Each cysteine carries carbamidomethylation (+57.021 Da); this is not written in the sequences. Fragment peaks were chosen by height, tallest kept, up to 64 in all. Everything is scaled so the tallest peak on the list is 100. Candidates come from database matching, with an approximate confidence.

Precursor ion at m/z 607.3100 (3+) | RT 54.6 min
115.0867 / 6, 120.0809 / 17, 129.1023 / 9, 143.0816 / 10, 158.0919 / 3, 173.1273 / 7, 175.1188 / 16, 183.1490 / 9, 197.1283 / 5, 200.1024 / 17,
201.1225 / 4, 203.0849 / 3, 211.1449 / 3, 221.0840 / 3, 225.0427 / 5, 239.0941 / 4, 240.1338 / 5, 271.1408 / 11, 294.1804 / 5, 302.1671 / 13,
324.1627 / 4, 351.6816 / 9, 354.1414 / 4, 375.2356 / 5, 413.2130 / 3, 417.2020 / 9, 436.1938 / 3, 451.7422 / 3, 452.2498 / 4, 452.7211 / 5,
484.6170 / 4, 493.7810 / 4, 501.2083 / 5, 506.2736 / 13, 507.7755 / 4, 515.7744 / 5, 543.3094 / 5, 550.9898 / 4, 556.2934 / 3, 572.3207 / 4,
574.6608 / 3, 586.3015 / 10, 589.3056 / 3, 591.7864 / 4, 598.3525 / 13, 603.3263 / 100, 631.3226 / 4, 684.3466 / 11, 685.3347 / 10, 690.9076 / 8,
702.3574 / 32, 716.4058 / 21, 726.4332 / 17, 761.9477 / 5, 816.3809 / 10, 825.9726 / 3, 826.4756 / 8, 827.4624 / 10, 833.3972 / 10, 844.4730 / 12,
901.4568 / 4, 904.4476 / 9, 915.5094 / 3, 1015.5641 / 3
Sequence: QQNFLAMAAQLPMSIR via the M+1 peak 80% or QQNFLAMAAQ[+0.9840]LPMSIR 10%
Protein match: AT-rich interactive domain-containing protein 3A (ARID3A, Q99856); Protein positions: 479-494; Neutral mass: 1818.908 Da (M+1 peak)
Interpreted peaks (first sequence): 115.0867 -> internal-AA-CO, 120.0809 -> imm. F, 143.0816 -> internal-AA, 158.0919 -> y1-NH3, 173.1273 -> internal-SI-CO, 175.1188 -> y1, 183.1490 -> internal-LP-CO, 200.1024 -> internal-AQ, 201.1225 -> internal-SI, 203.0849 -> internal-AM, 211.1449 -> internal-LP, 271.1408 -> internal-AAQ, 302.1671 -> y5(2+), 354.1414 -> b3-NH3, 375.2356 -> y3, 493.7810 -> y9(2+), 501.2083 -> b4-NH3, 506.2736 -> y4, 586.3015 -> y5-NH3, 603.3263 -> y5, 631.3226 -> b5, 684.3466 -> b6-H2O, 685.3347 -> b6-NH3, 702.3574 -> b6, 716.4058 -> y6, 816.3809 -> b7-NH3, 826.4756 -> y7-H2O, 833.3972 -> b7, 844.4730 -> y7, 904.4476 -> b8, 915.5094 -> y8

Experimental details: Species sampled: Homo sapiens. The method of fragmentation was HCD.